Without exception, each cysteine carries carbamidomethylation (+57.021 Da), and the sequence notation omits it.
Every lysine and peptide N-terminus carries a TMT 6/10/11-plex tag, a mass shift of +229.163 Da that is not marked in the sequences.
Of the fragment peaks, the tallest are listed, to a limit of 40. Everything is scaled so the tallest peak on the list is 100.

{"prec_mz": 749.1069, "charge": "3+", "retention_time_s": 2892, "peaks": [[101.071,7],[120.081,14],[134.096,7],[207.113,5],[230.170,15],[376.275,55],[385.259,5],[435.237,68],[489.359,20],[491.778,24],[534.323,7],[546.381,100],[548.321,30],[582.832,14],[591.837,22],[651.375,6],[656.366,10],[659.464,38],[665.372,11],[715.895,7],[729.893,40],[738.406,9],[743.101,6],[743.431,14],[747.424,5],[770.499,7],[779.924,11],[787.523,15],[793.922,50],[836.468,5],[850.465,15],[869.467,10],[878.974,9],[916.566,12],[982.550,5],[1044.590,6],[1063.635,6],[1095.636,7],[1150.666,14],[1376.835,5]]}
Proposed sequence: RSPSPDLISFEQLGLK
Conf.: very strong
Elemental formula: C96[13C]8H171N23[15N]2O29
Calculated monoisotopic mass: 2244.2884 Da
Mass error: +4.7 ppm
Explained intensity: 90%
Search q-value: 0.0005
From protein: Uncharacterized protein (E8L03_19445, A0ABX6NJX2)
Location: 25-40
Peak identities:
mz,ion
101.071,imm. Q
120.081,imm. F
230.170,intact tag
376.275,y(1)
435.237,b(6)^2
489.359,y(2)
491.778,b(7)^2
546.381,y(3)
548.321,b(8)^2
582.832,b(9)-18^2
591.837,b(9)^2
656.366,b(10)-18^2
659.464,y(4)
665.372,b(10)^2
729.893,b(11)^2
743.101,parent-18^3
743.431,parent-17^3
770.499,y(5)-17
787.523,y(5)
793.922,b(12)^2
850.465,b(13)^2
869.467,b(6)
878.974,b(14)^2
916.566,y(6)
982.550,b(7)
1063.635,y(7)
1095.636,b(8)
1150.666,y(8)
1376.835,y(10)

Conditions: Sampled organism(s): Oceanidesulfovibrio marinus. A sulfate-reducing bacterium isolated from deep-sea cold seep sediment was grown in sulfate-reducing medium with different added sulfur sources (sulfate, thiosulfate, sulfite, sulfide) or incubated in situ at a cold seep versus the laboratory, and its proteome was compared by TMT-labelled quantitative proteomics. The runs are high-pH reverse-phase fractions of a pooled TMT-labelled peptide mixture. Experimental condition: run type: fraction series; strain: CS1; material: cells. The peptides result from digestion with trypsin. MS instrument: Q Exactive Plus | fragmentation: HCD.